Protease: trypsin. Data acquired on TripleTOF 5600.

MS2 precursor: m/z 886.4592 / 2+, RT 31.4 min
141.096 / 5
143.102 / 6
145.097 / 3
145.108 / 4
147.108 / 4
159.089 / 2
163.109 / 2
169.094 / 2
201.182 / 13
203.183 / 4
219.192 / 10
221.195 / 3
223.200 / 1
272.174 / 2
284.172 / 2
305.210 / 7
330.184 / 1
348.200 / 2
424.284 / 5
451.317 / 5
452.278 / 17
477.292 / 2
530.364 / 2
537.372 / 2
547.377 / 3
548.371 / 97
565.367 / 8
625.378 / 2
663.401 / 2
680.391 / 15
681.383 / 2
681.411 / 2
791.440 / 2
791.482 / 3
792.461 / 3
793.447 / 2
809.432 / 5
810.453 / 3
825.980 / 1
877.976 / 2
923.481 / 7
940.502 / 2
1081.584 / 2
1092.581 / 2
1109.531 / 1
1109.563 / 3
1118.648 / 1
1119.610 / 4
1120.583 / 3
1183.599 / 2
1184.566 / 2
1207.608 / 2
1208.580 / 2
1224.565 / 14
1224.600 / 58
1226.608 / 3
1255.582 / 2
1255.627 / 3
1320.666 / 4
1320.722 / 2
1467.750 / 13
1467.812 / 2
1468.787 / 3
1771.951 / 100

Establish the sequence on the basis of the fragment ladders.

Neutral precursor mass: 1770.904 Da, from m/z 886.4592 at charge 2+.

Beginning at water plus a proton (19.018), read the y ions from the C-terminus:
y1 451.317: +432.299 = K(+304.21)
y2 548.371: +97.054 = P
y3 663.401: +115.030 = D
y? 1092.581: +429.180 = a gap (residues unknown)
y? 1207.608: +115.027 = D
Going from the last y ion to the whole peptide (MH+): 564.30 = possibly E + M, or P + Y, after taking off the terminal +304.21 (order not shown)

b ions in order from the N-terminus, measured from a proton (1.007):
b1 452.278: +451.271 = F with the terminal +304.21
b2 565.367: +113.089 = L/I
b3 680.391: +115.024 = D
b4 809.432: +129.041 = E
b5 923.481: +114.049 = N
b6 1109.563: +186.082 = W
b7 1224.600: +115.037 = D
Between the last b ion and the whole peptide (MH+ - H2O): 529.30 = a gap (residues unknown)

Sequence matched: (+304.21)-FLDENWDPK(+304.21) (theoretical mass 1770.940 Da). Telling L from I takes more than these masses.

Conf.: secure, 99%
Fragment assignments:
159.089  imm. W
424.284  a1
451.317  y1
452.278  b1
530.364  y2-H2O
537.372  a2
548.371  y2
565.367  b2
663.401  y3
680.391  b3
809.432  b4
877.976  p-NH3^2
923.481  b5
1092.581  y6
1109.563  b6
1207.608  y7
1224.600  b7
1320.666  y8
1771.951  p